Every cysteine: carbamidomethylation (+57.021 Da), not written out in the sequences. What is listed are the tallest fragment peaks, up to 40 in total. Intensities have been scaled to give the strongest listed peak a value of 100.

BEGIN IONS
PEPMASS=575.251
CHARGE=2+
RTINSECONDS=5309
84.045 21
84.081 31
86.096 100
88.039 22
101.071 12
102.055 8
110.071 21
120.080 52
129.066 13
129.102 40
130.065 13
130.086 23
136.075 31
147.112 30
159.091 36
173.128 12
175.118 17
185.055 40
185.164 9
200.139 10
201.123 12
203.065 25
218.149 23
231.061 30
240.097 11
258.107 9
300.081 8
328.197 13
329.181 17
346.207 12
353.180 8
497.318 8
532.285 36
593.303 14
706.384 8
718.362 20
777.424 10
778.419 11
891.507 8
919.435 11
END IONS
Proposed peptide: DDSNWWQAK
Assignment confidence: 99%
Mods: none
Molecular formula: C51H68N14O17
Monoisotopic mass: 1148.4887 Da
Bonds covered: 6 of 8
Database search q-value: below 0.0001
From protein: Glutathione synthetase (MEDL_14301, A0A8S3QSP1)
Observed mass: 1148.487 Da
Stretches of unproven order: S3-N4
Ion assignments: y(1)-H2O (129.10); y(4) (532.29); immonium W (159.09); immonium K-NH3 (84.08); y(1) (147.11); b(2) (231.06); a(2) (203.07); y(1)-NH3 (130.09); y(2) (218.15); a(1) (88.04); immonium Q-NH3 (84.05); y(5) (718.36); y(3)-NH3 (329.18); y(3)-H2O (328.20); y(2)-NH3 (201.12); immonium Q (101.07); y(3) (346.21); y(7) (919.44); y(2)-H2O (200.14); b(3)-H2O (300.08)

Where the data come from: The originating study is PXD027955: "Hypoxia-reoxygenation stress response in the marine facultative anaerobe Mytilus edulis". Source organism: Mytilus edulis. Sample details: material: digestive gland mitochondria; extract: phosphoprotein enrichment; treatment: normoxic control. The digest was prepared with trypsin. Mass spectrometer: Q Exactive.